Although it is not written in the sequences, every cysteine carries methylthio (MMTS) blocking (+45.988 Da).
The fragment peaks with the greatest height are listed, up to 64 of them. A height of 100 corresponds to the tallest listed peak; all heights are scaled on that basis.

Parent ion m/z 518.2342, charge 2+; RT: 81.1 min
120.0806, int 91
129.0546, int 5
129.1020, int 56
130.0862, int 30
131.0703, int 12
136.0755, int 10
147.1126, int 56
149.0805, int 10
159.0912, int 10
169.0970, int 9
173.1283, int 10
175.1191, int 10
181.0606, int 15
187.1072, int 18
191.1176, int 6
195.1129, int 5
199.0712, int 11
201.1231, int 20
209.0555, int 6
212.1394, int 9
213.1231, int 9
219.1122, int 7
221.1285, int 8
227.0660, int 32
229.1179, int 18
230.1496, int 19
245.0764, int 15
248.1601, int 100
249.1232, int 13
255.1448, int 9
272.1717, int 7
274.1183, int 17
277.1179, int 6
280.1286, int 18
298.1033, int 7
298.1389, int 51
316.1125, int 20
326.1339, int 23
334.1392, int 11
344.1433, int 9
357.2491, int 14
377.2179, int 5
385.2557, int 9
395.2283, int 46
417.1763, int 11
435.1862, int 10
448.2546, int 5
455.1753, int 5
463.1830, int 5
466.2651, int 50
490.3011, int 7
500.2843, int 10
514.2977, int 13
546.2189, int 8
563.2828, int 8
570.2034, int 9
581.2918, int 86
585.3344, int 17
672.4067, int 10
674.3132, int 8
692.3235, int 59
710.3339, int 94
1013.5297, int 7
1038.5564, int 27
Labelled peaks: 147.11 = y1 | 248.16 = y2 | 395.23 = y3 | 466.27 = y4 | 581.29 = y5 | 710.33 = y6 | 227.07 = b2 | 326.13 = b3 | 455.18 = b4 | 570.20 = b5 | 129.10 = y1-H2O | 130.09 = y1-NH3 | 230.15 = y2-H2O | 377.22 = y3-H2O | 448.25 = y4-H2O | 563.28 = y5-H2O | 692.32 = y6-H2O | 209.06 = b2-H2O | 199.07 = a2 | 298.14 = a3 | 191.12 = int(AF-CO) | 201.12 = int(VE-CO) | 219.11 = int(AF) | 221.13 = int(FT-CO) | 229.12 = int(VE) | 245.08 = int(ED) | 249.12 = int(FT) | 298.10 = int(EDA-H2O) | 316.11 = int(EDA) | 334.14 = int(DAF) | 344.14 = int(DVE) | 435.19 = int(DAFT) | 463.18 = int(EDAF) | 120.08 = F immonium
Proposed peptide: [Gln->pyro-Glu]-QDVEDAFTK
Match probability: 99%
Modified residues: cyclisation to pyroglutamate on the N-terminus
Elemental formula: C45H66N10O18
Monoisotopic mass: 1034.4557 Da
Precursor error: -1.7 ppm
Explained intensity: 75%
Order not fixed by the main ion series: Q1-D2

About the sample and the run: The biological material was derived from Marchantia polymorpha. For digestion, trypsin was used. Measured on Orbitrap Exploris 480 (HCD).